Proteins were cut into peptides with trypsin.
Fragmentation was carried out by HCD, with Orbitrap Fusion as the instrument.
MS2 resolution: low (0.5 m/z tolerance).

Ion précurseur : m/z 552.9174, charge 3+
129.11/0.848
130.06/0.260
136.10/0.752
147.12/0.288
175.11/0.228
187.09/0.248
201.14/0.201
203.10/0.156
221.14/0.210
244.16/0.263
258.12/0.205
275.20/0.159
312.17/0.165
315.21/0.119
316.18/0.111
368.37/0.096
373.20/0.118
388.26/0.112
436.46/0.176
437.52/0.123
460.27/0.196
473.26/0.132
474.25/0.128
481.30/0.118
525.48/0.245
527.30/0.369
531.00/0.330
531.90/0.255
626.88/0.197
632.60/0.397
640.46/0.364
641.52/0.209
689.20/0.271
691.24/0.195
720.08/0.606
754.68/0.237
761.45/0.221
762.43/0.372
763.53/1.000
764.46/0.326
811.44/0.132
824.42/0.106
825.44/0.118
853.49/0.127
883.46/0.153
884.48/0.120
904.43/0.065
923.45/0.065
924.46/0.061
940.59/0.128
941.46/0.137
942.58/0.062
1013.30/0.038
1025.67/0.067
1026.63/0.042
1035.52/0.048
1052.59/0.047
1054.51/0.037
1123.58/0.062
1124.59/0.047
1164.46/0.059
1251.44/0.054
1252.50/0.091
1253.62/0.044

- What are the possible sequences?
  * MSGEEAEIRFCEQK, probability 99%

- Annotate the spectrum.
  129.11,y1-H2O
147.12,y1
201.14,b2-H2O
203.10,b4 2+ or y3 2+
258.12,b3-H2O or y2-NH3
275.20,y2
626.88,y10 2+
691.24,y11 2+
720.08,y12 2+
763.53,y13 2+
923.45,y7
1035.52,y8-NH3
1052.59,y8
1123.58,y9
1124.59,y9 M+1
1252.50,y10

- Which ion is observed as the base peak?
  The signal at m/z 763.53 corresponds to y13 2+, namely the last 13 residues (SGEEAEIRFCEQK), charge 2+.

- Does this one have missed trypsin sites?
  1 (after R9).

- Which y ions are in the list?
  y1, y2, y7, y8, y9, y10, y11, y12 and y13.